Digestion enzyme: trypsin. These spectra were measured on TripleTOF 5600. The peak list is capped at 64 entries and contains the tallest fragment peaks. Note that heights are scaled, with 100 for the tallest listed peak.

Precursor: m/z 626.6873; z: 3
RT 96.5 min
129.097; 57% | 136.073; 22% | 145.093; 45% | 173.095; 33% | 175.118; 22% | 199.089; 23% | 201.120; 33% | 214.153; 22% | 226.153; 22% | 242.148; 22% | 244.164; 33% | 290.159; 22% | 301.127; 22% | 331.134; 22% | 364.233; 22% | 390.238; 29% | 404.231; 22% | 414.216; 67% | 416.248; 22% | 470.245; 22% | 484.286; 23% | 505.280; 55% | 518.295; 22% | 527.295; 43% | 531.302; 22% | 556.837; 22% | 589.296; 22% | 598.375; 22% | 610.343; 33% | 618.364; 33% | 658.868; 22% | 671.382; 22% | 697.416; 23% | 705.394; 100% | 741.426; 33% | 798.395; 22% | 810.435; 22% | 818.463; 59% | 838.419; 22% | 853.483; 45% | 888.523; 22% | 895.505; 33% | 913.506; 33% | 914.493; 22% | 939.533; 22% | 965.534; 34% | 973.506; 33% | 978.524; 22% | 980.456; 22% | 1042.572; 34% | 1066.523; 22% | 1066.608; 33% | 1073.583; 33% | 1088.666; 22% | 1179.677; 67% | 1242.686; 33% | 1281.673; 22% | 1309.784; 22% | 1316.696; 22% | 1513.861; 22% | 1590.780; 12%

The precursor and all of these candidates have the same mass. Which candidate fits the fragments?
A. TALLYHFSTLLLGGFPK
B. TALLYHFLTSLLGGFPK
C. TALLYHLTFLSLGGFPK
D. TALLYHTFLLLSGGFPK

C. Count of matched b and y ions: 7 for A, 8 for B, 12 for C and 8 for D.

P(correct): 99%
Annotated peaks: 244.164 y2, 505.280 y5, 618.364 y6, 705.394 y7, 818.463 y8, 965.534 y9, 1066.608 y10, 1179.677 y11, 658.868 y12^2+, 853.483 y15^2+, 173.095 b2, 913.506 b8, 226.153 y2-H2O, 895.505 b8-H2O, 1042.572 b9-H2O, 1242.686 b11-H2O, 939.533 precursor^2+, 390.238 internal LLY, 414.216 internal LYH, 527.295 internal LLYH